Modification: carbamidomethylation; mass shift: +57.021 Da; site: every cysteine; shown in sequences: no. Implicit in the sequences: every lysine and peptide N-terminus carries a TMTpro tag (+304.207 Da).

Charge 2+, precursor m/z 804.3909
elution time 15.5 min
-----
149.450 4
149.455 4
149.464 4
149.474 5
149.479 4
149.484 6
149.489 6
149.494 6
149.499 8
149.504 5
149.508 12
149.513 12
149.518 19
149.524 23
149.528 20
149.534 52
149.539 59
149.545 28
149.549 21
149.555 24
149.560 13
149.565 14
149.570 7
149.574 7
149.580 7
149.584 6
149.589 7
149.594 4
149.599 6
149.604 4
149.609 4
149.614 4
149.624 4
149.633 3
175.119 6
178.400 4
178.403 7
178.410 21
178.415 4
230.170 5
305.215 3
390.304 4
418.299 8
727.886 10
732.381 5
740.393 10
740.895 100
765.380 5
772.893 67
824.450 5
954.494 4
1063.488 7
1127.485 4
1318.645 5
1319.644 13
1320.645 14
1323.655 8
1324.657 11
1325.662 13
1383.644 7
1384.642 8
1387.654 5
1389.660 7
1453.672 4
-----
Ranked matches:
#1 INYEESM[+15.9949]M[+15.9949]VR, 90%
Modified residues: oxidation on M7 and oxidation on M8
Monoisotopic mass: 1606.7656 Da
Precursor error: +1.0 ppm
Explained intensity: 3%
Bonds covered: 3 of 9
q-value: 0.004
From protein: Neuroguidin (NGDN, Q8NEJ9)
Position in protein: 239-248
Protein's organism: Homo sapiens
Ion assignments: y(1) = 175.12, whole tag = 305.22, a(1) = 390.30, b(1) = 418.30, b(4) = 824.45

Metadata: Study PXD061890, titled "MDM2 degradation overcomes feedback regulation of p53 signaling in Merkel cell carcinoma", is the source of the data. Sample origin: Homo sapiens. Proteolysis was carried out with trypsin. Instrument: Orbitrap Fusion Lumos, HCD.